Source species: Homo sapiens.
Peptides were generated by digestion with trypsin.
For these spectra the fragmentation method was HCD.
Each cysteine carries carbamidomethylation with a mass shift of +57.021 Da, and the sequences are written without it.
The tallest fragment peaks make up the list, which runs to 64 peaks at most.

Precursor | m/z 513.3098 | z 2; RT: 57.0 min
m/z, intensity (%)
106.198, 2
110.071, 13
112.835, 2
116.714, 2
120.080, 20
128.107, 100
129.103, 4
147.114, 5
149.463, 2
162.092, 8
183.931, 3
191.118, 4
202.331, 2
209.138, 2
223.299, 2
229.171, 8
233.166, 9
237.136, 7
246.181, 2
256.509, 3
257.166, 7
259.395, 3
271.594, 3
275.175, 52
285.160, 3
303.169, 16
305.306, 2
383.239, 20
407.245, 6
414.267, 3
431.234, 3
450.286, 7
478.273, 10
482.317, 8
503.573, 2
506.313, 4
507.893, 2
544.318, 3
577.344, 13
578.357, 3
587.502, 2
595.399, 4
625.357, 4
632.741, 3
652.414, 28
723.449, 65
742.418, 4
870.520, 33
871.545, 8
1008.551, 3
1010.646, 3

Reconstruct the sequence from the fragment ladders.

The precursor sits at m/z 513.3098 with charge 2+, so the neutral mass is 1024.605 Da.

y-ion series, C-terminus onward, starting at 19.018 (water plus a proton):
y1 147.114: +128.096 = K
y2 246.181: +99.067 = V
y3 383.239: +137.058 = H
y4 482.317: +99.078 = V
y5 595.399: +113.082 = L/I
y6 652.414: +57.015 = G
y7 723.449: +71.035 = A
y8 870.520: +147.071 = F
The gap from the last y ion to the whole peptide (MH+) is 155.09, which corresponds to L/I with the terminal +42.01

The b series goes from the N-terminus, and its starting value is a proton (1.007):
b? 303.169: +302.162 = a stretch of undetermined residues
b? 431.234: +128.065 = a gap (could be Q, or A + G, in either order)
b? 544.318: +113.084 = L/I

Result: [+42.0106]-LFAGLVHVK, 1024.607 Da (calculated). Telling L from I takes more than these masses.

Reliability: confident
Assigned peaks: imm(H) = 110.071, imm(F) = 120.080, a1 = 128.107, y1-H2O = 129.103, y1 = 147.114, VH-CO internal = 209.138, VH internal = 237.136, y2 = 246.181, a2 = 275.175, b2-H2O = 285.160, b2 = 303.169, y3 = 383.239, b4 = 431.234, y4 = 482.317, b5 = 544.318, y5-NH3 = 578.357, y5 = 595.399, y6 = 652.414, y7 = 723.449, y8 = 870.520